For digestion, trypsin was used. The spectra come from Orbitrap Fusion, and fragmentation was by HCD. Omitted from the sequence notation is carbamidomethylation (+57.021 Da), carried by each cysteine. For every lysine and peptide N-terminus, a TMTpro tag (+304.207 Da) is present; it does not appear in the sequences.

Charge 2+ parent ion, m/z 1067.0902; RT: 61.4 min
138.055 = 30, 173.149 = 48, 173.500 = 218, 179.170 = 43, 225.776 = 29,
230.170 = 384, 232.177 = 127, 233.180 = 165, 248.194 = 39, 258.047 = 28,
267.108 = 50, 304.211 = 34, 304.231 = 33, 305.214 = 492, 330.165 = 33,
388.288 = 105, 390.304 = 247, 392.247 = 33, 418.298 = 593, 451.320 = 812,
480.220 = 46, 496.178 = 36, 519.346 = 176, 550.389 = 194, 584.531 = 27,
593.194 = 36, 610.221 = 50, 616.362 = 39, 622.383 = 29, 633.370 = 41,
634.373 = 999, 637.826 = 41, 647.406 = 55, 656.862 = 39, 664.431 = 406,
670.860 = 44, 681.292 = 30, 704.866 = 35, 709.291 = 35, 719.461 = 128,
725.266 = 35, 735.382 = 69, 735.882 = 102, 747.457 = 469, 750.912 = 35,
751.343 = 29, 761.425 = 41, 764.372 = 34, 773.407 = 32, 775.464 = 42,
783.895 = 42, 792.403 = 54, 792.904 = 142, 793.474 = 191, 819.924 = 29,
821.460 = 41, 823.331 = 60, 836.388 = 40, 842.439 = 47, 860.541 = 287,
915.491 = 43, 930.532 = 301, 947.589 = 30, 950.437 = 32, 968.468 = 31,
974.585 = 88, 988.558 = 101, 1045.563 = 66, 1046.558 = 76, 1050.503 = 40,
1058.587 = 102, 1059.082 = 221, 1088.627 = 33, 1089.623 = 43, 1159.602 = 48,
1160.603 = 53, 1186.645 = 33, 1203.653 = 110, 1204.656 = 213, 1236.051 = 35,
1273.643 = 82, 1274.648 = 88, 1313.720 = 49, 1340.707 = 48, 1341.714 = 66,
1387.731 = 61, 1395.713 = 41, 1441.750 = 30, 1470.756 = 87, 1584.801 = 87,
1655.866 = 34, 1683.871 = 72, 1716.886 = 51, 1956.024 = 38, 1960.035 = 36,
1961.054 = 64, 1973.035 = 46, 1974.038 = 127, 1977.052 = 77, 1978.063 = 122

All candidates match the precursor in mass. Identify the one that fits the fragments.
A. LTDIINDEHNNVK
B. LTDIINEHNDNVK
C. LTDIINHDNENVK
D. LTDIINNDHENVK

Candidate D, LTDIINNDHENVK. Matches (b and y ions) = 14 for A, 13 for B, 16 for C and 20 for D.

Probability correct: 99%
Fragment annotation:
m/z 267.11: internal HE
m/z 305.21: intact tag
m/z 330.17: internal TDI
m/z 390.30: a1
m/z 418.30: b1
m/z 451.32: y1
m/z 480.22: internal HENV
m/z 496.18: internal NDHE
m/z 519.35: b2
m/z 550.39: y2
m/z 616.36: b3-H2O
m/z 634.37: b3
m/z 647.41: y3-NH3
m/z 664.43: y3
m/z 670.86: b9^2
m/z 719.46: a4
m/z 735.38: b10^2
m/z 735.88: b10^2+i
m/z 747.46: b4
m/z 775.46: y4-H2O
m/z 783.90: b11-NH3^2
m/z 792.40: b11^2
m/z 793.47: y4
m/z 860.54: b5
m/z 930.53: y5
m/z 974.59: b6
m/z 1045.56: y6
m/z 1046.56: y6+i
m/z 1058.59: precursor-NH3^2
m/z 1059.08: precursor-NH3^2+i
m/z 1088.63: b7
m/z 1089.62: b7+i
m/z 1159.60: y7
m/z 1160.60: y7+i
m/z 1203.65: b8
m/z 1273.64: y8
m/z 1274.65: y8+i
m/z 1340.71: b9
m/z 1341.71: b9+i